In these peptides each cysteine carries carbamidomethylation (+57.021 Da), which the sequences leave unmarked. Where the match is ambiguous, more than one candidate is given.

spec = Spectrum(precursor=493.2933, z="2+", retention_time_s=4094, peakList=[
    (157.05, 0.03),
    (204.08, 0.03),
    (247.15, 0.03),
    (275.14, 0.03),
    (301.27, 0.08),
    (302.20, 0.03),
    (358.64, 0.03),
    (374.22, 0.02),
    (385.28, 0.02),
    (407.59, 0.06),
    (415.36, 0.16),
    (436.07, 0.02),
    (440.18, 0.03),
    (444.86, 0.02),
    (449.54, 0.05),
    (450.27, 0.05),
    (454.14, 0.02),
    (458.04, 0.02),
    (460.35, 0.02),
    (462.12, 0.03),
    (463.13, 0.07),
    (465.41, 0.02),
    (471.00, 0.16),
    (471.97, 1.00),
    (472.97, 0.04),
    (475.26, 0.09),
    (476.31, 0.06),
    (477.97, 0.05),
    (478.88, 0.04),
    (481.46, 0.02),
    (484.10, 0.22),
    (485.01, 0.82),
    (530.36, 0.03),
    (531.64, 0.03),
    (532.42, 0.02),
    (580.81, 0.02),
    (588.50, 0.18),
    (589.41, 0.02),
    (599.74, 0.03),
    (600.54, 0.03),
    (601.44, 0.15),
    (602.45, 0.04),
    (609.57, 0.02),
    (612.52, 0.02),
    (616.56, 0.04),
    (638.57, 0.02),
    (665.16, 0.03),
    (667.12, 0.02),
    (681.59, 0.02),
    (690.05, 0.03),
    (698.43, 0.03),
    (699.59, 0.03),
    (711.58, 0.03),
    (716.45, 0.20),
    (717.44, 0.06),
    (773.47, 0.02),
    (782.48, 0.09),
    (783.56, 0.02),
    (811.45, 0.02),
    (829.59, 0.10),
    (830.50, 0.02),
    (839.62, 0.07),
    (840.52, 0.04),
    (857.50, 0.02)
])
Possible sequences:
1. [Carbamyl]-LLDARVAGK (probable)
Modifications: carbamylation on the N-terminus; Formula: C42H76N14O13; Theoretical neutral mass: 984.5716 Da; Precursor mass error: +0.4 ppm; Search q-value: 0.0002; Source protein: Adenine deaminase (adeC, P39761); Protein positions: 187-195; Organism: Bacillus subtilis; Order not fixed by the main ion series: none
Peak assignments:
275.14 → y_3
374.22 → y_4
530.36 → y_5
601.44 → y_6
301.27 → y_6^2+
716.45 → y_7
829.59 → y_8
415.36 → y_8^2+
385.28 → b_3
612.52 → b_5
711.58 → b_6
782.48 → b_7
839.62 → b_8
698.43 → y_7-H2O
484.10 → precursor-H2O^2+
602.45 → y_6 isotope
717.44 → y_7 isotope
783.56 → b_7 isotope
830.50 → y_8 isotope
840.52 → b_8 isotope

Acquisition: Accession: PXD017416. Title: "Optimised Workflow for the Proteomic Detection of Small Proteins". The origin of the sample is Bacillus subtilis subsp. subtilis str. 168. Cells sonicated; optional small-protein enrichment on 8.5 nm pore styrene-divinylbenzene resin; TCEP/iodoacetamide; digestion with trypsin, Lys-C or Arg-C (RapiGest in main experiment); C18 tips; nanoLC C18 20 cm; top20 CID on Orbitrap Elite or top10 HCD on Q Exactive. Recorded for this sample: strain: 168 trp+; material: cells; extract: Lys-C digest; method: LTQ Orbitrap Elite, CID. Proteolysis was carried out with trypsin. Fragmentation technique: CID. Fragments were measured at unit resolution, so match them within 0.5 m/z.